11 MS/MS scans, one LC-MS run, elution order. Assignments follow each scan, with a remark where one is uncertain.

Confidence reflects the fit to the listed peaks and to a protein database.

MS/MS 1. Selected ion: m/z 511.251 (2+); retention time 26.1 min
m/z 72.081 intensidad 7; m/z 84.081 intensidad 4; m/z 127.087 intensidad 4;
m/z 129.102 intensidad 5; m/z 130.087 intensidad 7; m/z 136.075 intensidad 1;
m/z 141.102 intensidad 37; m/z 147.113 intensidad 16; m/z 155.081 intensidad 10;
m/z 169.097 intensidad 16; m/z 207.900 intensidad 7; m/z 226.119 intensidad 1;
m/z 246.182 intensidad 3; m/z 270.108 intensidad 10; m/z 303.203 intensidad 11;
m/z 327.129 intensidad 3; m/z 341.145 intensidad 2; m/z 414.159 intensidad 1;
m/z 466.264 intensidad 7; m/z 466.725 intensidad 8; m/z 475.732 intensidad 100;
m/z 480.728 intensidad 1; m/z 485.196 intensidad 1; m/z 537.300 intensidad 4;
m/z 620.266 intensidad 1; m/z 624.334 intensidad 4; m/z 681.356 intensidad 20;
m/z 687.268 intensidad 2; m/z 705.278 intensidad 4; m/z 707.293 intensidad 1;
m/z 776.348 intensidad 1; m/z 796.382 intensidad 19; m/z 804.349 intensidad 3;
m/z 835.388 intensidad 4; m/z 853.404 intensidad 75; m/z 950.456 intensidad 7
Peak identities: immonium V at 72.081; immonium K-NH3 at 84.081; int. PG-CO at 127.087; y1-H2O at 129.102; y1-NH3 at 130.087; immonium Y at 136.075; a2 at 141.102; y1 at 147.113; int. PG at 155.081; b2 at 169.097; b3 at 226.119; y2 at 246.182; int. PGD at 270.108; y3 at 303.203; int. PGDG at 327.129; b4 at 341.145; int. PGDGS at 414.159; y4 at 466.264; y10-H2O++ at 466.725; y10++ at 475.732; b6 at 485.196; y5 at 537.300; y6 at 624.334; y7 at 681.356; y8 at 796.382; y9-H2O at 835.388; y9 at 853.404; y10 at 950.456
Peptide matches:
1. APGDGSAYGVK (confident, 99%)
Bonds covered: 10 of 10
Observed mass: 1020.487 Da

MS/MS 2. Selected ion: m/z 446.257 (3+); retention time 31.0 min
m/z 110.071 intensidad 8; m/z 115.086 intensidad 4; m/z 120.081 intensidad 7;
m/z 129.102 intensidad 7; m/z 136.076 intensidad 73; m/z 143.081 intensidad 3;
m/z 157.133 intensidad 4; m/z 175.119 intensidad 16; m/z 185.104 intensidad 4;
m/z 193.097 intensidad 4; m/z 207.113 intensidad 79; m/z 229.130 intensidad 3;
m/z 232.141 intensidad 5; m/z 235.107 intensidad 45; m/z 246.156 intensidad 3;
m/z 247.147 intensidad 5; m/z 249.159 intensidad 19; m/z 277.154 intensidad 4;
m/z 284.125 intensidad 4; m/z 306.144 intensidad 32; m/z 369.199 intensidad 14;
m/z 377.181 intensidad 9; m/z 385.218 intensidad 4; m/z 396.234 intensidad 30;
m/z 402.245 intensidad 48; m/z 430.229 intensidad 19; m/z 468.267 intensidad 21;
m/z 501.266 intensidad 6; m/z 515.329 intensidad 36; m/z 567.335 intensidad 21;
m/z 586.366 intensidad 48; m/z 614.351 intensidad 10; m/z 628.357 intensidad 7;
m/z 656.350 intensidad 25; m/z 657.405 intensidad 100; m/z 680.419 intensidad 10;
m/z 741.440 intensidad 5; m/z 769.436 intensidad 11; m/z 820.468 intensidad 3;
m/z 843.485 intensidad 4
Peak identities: immonium H at 110.071; immonium Y at 136.076; y1 at 175.119; y3++ at 185.104; y2 at 232.141; b5++ at 247.147; y3 at 369.199; b7++ at 385.218; b4 at 396.234; y4 at 468.267; y5 at 567.335; a6 at 628.357; b6 at 656.350; y6 at 680.419; a7 at 741.440; b7 at 769.436; y7 at 843.485
Peptide matches:
1. RAPAPYLVVHGR selected as M+1 (probable, 90%)
Bonds covered: 8 of 11
Observed mass: 1335.749 Da (M+1 peak)

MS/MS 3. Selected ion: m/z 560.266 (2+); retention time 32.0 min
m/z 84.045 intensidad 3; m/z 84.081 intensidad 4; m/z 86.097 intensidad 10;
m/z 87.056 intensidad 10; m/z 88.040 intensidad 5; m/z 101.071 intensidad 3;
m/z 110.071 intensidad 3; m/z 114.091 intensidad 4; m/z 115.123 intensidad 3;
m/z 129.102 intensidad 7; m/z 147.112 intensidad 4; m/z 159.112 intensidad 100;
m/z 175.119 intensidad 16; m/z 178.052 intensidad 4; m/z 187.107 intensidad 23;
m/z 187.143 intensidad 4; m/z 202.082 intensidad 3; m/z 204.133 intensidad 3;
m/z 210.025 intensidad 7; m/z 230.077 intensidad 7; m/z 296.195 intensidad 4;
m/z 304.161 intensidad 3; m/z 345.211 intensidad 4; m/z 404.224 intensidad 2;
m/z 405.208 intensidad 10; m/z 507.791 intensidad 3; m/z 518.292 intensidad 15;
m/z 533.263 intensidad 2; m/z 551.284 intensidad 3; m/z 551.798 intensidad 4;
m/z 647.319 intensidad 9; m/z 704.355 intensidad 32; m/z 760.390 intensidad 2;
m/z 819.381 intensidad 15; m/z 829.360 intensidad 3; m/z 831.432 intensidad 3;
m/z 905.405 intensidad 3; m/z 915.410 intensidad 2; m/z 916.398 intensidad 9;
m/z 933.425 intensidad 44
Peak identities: immonium E-H2O at 84.045; immonium L/I at 86.097; immonium N at 87.056; immonium D at 88.040; a2 at 159.112; y1 at 175.119; b2 at 187.107; int. ND-CO at 202.082; int. ND at 230.077; y2 at 304.161; y3 at 405.208; y4 at 518.292; y6 at 704.355; y7 at 819.381; y8-H2O at 915.410; y8-NH3 at 916.398; y8 at 933.425
Peptide matches:
1. SVNDGELTER (confident, 99%)
Bonds covered: 7 of 9
Observed mass: 1118.517 Da

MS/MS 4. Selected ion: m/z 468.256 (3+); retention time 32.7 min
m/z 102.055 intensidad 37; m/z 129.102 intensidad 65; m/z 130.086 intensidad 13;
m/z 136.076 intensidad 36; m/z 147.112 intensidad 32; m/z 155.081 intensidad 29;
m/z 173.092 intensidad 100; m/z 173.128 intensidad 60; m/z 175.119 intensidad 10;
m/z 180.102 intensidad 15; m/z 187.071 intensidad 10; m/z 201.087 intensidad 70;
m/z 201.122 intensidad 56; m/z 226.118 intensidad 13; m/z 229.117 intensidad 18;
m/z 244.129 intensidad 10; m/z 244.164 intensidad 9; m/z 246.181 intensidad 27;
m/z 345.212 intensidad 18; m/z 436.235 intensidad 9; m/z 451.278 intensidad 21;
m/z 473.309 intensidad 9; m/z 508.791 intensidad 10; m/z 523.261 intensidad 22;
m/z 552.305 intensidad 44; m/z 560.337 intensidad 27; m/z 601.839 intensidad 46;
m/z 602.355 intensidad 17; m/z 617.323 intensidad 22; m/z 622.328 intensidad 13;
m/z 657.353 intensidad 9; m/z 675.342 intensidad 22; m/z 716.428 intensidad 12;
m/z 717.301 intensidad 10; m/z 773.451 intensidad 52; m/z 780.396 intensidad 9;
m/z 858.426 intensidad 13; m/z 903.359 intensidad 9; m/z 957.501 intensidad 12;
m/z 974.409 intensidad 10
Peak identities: immonium E at 102.055; y1-H2O at 129.102; y1-NH3 at 130.086; y1 at 147.112; a2 at 173.092; y3++ at 173.128; b2 at 201.087; int. EV-CO at 201.122; int. EV at 229.117; int. DK at 244.129; y2 at 246.181; y10++ at 451.278; y5 at 473.309; y11++ at 508.791; y12++ at 552.305; y6 at 560.337; y13++ at 601.839; y14-H2O++ at 657.353; y8 at 716.428; y9 at 773.451
Peptide matches:
1. AEVSDKGGVSGAVVK (confident, 99%)
Bonds covered: 11 of 14
Observed mass: 1401.746 Da

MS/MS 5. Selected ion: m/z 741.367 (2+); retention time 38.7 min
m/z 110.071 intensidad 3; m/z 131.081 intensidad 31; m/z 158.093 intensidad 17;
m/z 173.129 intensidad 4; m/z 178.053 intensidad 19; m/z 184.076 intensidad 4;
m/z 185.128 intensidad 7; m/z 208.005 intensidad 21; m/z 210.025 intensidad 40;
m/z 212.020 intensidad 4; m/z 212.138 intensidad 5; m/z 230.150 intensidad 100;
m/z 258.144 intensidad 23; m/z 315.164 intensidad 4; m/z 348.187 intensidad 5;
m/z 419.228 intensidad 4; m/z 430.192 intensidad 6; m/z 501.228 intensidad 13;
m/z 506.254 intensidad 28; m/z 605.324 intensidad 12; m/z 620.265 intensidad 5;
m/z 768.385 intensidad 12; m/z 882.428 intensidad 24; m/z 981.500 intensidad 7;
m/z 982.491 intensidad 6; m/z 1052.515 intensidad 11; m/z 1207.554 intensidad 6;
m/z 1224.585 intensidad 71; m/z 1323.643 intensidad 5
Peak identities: a1 at 131.081; a2 at 230.150; b2 at 258.144; b3 at 315.164; y3 at 348.187; y4 at 419.228; b4 at 430.192; b5 at 501.228; y5 at 506.254; y6 at 605.324; y7 at 768.385; y8 at 882.428; y9 at 981.500; y12-NH3 at 1207.554; y12 at 1224.585; y13 at 1323.643
Peptide matches:
1. (+57.02)-TVGDAVNYVSANSK (likely, 75%)
2. other (unlikely, 25%)
Observed mass: 1480.719 Da

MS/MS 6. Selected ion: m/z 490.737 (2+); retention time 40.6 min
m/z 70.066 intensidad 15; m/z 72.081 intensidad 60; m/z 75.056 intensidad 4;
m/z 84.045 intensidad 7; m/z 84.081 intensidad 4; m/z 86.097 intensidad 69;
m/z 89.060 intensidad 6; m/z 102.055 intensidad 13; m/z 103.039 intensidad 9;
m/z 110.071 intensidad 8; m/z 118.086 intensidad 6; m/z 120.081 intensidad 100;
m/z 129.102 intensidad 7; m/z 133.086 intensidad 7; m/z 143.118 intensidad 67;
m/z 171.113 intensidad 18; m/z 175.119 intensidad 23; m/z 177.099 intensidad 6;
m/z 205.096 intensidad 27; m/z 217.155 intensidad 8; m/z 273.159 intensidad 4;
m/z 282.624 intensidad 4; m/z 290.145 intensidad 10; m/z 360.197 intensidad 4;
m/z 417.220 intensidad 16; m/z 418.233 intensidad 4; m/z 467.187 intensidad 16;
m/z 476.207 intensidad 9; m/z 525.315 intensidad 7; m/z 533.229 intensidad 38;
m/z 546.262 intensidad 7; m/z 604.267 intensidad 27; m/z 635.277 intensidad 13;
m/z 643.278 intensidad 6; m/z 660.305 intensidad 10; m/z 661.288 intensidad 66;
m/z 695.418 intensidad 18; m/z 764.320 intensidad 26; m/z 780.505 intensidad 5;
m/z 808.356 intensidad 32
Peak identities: immonium P at 70.066; immonium V at 72.081; immonium E-H2O at 84.045; immonium E at 102.055; immonium H at 110.071; y1 at 118.086; y2 at 217.155; b5++ at 282.624; b4 at 467.187; b6 at 635.277; b7 at 764.320
Peptide matches:
1. HDVDPAEVV (likely, 80%)
2. other (unlikely, 20%)
Observed mass: 979.459 Da

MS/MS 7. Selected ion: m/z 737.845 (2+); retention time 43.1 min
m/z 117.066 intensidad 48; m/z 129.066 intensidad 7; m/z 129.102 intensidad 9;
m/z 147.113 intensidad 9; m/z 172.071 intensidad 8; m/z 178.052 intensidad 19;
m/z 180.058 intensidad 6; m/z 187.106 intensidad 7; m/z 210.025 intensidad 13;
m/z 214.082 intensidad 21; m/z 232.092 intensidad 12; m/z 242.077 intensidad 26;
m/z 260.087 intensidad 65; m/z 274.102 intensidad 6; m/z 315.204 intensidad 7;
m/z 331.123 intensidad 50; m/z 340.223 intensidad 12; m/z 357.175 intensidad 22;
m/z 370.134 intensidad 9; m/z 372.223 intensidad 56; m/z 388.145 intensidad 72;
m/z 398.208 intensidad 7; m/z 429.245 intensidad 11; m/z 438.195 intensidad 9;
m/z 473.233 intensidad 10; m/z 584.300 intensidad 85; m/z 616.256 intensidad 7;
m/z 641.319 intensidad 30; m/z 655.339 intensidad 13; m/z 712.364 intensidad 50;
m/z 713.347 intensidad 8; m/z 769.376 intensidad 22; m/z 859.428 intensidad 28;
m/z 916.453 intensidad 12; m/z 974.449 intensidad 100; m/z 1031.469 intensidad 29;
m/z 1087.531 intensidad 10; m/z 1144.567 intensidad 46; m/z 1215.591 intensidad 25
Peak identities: a1 at 117.066; int. AG at 129.066; y1-H2O at 129.102; y1 at 147.113; a2 at 232.092; b2-H2O at 242.077; b2 at 260.087; y3 at 315.204; b3 at 331.123; int. DAGI at 357.175; b4-H2O at 370.134; y4 at 372.223; b4 at 388.145; int. PDGPA at 438.195; y6 at 584.300; b6 at 616.256; y7 at 655.339; y8 at 712.364; y9 at 859.428; y10 at 974.449; y11 at 1087.531; y12 at 1144.567; y13 at 1215.591
Peptide matches:
1. (+57.02)-SDAGIDFGAPDGPAK (possible, 55%)
2. SD(+57.02)AGIDFGAPDGPAK (unlikely, 15%)
3. other (unlikely, 30%)
Observed mass: 1473.675 Da

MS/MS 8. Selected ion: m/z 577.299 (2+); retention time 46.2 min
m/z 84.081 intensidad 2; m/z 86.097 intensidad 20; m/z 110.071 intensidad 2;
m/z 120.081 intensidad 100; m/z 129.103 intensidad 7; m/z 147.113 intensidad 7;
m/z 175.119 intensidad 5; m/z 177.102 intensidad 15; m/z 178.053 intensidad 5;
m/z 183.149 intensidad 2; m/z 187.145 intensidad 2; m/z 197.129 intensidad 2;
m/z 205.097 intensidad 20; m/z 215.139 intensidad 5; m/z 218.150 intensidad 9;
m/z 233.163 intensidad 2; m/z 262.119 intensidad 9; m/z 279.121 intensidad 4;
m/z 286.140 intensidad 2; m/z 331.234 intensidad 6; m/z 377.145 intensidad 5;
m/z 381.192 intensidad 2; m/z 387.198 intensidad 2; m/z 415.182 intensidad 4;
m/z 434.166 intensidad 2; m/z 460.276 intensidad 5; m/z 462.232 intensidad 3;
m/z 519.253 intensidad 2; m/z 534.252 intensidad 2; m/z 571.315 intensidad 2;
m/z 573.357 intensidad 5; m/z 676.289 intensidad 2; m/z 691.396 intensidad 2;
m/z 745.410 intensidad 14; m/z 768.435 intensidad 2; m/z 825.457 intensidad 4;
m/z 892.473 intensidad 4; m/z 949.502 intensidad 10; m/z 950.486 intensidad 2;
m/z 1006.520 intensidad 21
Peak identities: immonium K-NH3 at 84.081; immonium L/I at 86.097; immonium F at 120.081; y1-H2O at 129.103; y1 at 147.113; a2 at 177.102; b2 at 205.097; y2 at 218.150; b3 at 262.119; int. D(+57.02)I at 286.140; y3 at 331.234; int. GFD(+57.02) at 377.145; int. D(+57.02)IE at 415.182; int. GGFD(+57.02) at 434.166; y4 at 460.276; y5 at 573.357; y6 at 745.410; y7 at 892.473; y8 at 949.502; y9 at 1006.520
Peptide matches:
1. FGGFD(+57.02)IEIAK (likely, 75%)
2. other (unlikely, 25%)
Observed mass: 1152.583 Da

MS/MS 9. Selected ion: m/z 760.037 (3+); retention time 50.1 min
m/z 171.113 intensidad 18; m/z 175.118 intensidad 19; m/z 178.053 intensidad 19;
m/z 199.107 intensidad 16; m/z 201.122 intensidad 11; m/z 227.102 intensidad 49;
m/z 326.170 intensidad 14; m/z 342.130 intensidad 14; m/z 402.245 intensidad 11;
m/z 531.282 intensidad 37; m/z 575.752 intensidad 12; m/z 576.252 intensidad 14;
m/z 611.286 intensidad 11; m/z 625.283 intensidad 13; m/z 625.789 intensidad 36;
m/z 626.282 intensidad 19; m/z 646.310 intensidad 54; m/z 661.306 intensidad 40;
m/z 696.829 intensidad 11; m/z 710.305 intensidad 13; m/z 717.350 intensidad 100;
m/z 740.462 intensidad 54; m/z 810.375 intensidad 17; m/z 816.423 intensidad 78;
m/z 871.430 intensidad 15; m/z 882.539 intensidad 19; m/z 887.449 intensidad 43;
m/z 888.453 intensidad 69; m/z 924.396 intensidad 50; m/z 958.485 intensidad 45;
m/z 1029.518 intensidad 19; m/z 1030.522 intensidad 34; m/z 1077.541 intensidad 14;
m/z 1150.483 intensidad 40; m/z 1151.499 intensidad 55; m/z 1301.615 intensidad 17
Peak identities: int. VA at 171.113; y1 at 175.118; int. PE-CO at 199.107; int. LS at 201.122; int. PE at 227.102; int. PEV at 326.170; int. DPE at 342.130; y3 at 402.245; y4 at 531.282; b10++ at 575.752; b10++ isotope at 576.252; b11++ at 625.283; y5 at 646.310; b6 at 710.305; y6 at 717.350; y7 at 816.423; y8 at 887.449; b8 at 924.396; y9 at 958.485; y10 at 1029.518; b10 at 1150.483
Peptide matches:
1. DQHLSEVDPEVAAAVADELNR (confident, 99%)
Bonds covered: 12 of 20
Observed mass: 2277.089 Da

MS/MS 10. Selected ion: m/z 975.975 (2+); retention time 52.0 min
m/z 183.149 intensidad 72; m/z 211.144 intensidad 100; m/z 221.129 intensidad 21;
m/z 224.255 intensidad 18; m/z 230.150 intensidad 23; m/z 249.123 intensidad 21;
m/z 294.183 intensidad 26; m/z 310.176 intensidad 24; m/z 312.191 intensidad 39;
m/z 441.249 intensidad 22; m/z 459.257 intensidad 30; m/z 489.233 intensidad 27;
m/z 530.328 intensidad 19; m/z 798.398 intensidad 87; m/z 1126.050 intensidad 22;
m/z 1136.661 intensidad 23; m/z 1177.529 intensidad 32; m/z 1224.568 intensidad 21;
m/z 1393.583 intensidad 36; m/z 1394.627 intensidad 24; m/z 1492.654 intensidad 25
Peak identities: a2 at 183.149; b2 at 211.144; int. TF-CO at 221.129; int. TF at 249.123; b3-H2O at 294.183; y2 at 310.176; b3 at 312.191; b4-H2O at 441.249; b4 at 459.257; int. PYLD at 489.233; y6 at 798.398; y9 at 1177.529
Peptide matches:
1. PLTFVTDYSEPYLDYK (probable, 90%)
Bonds covered: 6 of 15
Observed mass: 1949.935 Da

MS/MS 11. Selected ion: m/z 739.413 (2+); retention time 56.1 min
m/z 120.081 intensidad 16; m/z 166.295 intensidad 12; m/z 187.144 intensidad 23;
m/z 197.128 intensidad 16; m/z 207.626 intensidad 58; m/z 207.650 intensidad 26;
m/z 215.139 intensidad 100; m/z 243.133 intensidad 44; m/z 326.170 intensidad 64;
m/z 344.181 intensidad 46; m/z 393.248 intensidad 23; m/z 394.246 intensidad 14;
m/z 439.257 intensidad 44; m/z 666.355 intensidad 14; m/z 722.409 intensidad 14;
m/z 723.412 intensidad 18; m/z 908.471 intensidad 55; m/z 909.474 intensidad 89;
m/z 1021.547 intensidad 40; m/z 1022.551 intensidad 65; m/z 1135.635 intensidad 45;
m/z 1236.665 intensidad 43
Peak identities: immonium F at 120.081; a2 at 215.139; b2 at 243.133; b3-H2O at 326.170; b3 at 344.181; y3 at 393.248; b4-H2O at 439.257; y6 at 722.409; y7 at 908.471; y8 at 1021.547
Peptide matches:
1. ELTLLE(+57.02)LSEFVK (possible, 60%)
2. ELTLLELSE(+57.02)FVK (unlikely, 15%)
3. other (unlikely, 25%)
Observed mass: 1476.811 Da

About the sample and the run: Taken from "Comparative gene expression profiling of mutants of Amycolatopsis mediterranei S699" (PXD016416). The sample derives from Amycolatopsis mediterranei S699. The sample: material: cells. The digest was prepared with trypsin. Instrument of acquisition: Q Exactive.